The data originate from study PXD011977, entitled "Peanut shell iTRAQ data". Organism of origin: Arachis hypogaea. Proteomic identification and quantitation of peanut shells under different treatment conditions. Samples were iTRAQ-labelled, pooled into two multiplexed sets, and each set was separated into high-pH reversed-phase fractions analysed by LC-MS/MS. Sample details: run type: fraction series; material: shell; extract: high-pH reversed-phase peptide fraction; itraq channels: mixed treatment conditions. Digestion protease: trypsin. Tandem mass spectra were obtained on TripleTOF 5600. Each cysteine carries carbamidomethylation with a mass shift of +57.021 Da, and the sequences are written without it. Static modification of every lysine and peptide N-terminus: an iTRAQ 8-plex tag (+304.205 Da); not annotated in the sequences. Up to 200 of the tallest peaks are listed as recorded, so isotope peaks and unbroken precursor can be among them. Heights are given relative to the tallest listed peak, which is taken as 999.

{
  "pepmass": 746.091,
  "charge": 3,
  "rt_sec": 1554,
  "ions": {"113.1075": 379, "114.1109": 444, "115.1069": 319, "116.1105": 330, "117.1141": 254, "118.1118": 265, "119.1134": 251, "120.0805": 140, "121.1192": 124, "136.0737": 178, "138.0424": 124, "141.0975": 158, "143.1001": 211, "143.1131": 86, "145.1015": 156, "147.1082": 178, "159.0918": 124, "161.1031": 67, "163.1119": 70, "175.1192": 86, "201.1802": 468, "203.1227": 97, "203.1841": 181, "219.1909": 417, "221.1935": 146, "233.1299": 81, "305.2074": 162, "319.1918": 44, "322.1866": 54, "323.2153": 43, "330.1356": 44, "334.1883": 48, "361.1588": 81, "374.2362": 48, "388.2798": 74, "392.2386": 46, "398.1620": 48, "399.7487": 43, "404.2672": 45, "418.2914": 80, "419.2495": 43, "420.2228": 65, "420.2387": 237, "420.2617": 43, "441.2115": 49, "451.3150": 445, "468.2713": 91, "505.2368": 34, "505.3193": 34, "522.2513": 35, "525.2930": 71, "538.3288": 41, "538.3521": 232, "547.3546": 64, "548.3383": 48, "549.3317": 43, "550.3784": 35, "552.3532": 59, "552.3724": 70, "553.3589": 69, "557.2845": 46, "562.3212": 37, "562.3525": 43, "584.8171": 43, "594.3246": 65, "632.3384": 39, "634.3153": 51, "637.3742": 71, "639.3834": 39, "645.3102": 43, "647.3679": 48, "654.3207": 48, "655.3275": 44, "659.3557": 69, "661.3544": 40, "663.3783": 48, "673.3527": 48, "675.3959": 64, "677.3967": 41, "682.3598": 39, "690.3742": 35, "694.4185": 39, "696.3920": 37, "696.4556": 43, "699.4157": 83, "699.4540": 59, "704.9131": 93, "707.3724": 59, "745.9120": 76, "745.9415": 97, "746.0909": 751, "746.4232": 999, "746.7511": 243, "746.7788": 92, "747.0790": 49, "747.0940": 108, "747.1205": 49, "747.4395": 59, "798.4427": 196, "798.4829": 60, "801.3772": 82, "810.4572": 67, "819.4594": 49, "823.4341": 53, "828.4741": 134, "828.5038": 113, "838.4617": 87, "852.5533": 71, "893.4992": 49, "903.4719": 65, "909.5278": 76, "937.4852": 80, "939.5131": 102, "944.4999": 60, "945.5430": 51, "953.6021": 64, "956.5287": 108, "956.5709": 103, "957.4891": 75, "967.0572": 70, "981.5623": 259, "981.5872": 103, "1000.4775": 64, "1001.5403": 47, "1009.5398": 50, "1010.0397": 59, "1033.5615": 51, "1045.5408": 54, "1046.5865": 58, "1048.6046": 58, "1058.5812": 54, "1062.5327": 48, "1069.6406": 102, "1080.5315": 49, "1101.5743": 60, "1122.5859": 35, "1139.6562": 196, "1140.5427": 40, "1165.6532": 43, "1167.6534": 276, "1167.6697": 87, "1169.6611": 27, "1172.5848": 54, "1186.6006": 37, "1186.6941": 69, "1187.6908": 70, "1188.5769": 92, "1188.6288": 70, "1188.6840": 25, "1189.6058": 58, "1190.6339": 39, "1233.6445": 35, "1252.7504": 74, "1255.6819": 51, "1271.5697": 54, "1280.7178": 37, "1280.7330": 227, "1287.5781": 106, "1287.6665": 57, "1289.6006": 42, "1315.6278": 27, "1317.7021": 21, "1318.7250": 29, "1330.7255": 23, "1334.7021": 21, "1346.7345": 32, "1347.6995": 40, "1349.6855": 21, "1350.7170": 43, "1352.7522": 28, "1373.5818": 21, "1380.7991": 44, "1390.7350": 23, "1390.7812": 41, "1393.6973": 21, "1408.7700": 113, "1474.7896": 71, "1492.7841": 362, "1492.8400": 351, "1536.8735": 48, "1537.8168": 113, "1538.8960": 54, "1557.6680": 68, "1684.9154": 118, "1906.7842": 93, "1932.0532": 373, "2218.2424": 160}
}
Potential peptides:
1. DKEWIQEFTK - 99%
Modifications: only the fixed ones | Monoisotopic mass: 2235.2667 Da | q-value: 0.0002 | Precursor neutral mass: 2235.251 Da | Stretches of unproven order: none
Peak assignments: reporter ion at 113.11, reporter ion at 114.11, reporter ion at 115.11, reporter ion at 116.11, reporter ion at 117.11, reporter ion at 118.11, reporter ion at 119.11, reporter ion at 121.12, W immonium at 159.09, a1 at 392.24, b1 at 420.24, y1 at 451.32, y2 at 552.37, b6-NH3++ at 696.39, b6++ at 704.91, precursor+++ at 746.09, precursor+++ 13C at 746.42, precursor+++ 13C2 at 746.75, precursor+++ 13C3 at 747.08, y4-H2O at 810.46, y4 at 828.47, b2 at 852.55, b9++ at 893.50, y5-NH3 at 939.51, a3 at 953.60, y5 at 956.53, b3 at 981.59, y6 at 1069.64, b4 at 1167.67, a5 at 1252.75, y7 at 1255.68, b5 at 1280.73, b6-H2O at 1390.78, b7 at 1537.82, b8 at 1684.92